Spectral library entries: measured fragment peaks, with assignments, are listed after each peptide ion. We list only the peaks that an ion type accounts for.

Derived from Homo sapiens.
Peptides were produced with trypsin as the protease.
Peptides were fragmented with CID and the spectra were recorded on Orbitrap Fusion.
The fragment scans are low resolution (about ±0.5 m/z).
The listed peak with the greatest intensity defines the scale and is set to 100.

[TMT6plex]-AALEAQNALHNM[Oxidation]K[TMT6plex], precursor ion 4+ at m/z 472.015
372.2;10 "b2",
376.3;15 "y1",
407.4;12 "b6^2+",
424.7;63 "y9^3+",
444.5;54 "y5^2+",
457.4;68 "a3",
480.0;23 "y6^2+",
485.3;25 "b3",
500.1;33 "b8^2+",
537.1;100 "y7^2+",
601.0;71 "y8^2+",
614.3;49 "b4",
615.4;12 "b4 M+1",
636.5;43 "y9^2+",
685.3;8 "b5"
Confidence: firm, 99%

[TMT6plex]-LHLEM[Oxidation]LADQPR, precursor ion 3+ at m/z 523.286
272.2;10 "y2",
361.8;52 "b4^2+",
400.2;29 "y3",
423.9;15 "y7^2+",
435.3;100 "b5^2+",
480.3;39 "b2",
491.7;40 "b6^2+",
515.1;41 "y4",
517.3;43 "p-18^3+",
585.0;45 "b8^2+",
586.3;51 "y5",
587.4;10 "y5 M+1",
593.4;19 "b3",
594.3;9 "b3 M+1",
699.3;30 "y6",
722.4;14 "b4"
Confidence: firm, 99%

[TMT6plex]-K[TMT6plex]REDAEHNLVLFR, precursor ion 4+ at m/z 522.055
396.8;8 "b6^3+",
435.4;19 "y3",
442.4;34 "b7^3+",
480.4;100 "b8^3+",
494.6;14 "b4^2+ or y12-18^3+",
534.4;23 "y4",
549.9;3 "y9^2+",
551.2;11 "b10^3+",
594.6;16 "b6^2+",
647.4;13 "y5",
663.1;23 "b7^2+ or y11-18^2+",
715.4;5 "a2",
720.0;5 "b8^2+",
761.3;7 "y6",
762.4;3 "y6 M+1"
Confidence: firm, 99%

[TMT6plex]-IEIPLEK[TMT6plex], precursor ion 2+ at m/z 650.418
315.3;7 "a1",
343.3;13 "b1",
376.3;20 "y1",
472.3;65 "b2",
473.4;12 "b2 M+1",
505.2;9 "y2",
557.4;12 "a3",
585.5;63 "b3",
618.4;10 "y3",
641.6;13 "p-18^2+",
715.4;100 "y4",
828.5;26 "y5",
924.5;14 "b6",
939.4;8 "y6-18"
Confidence: firm, 99%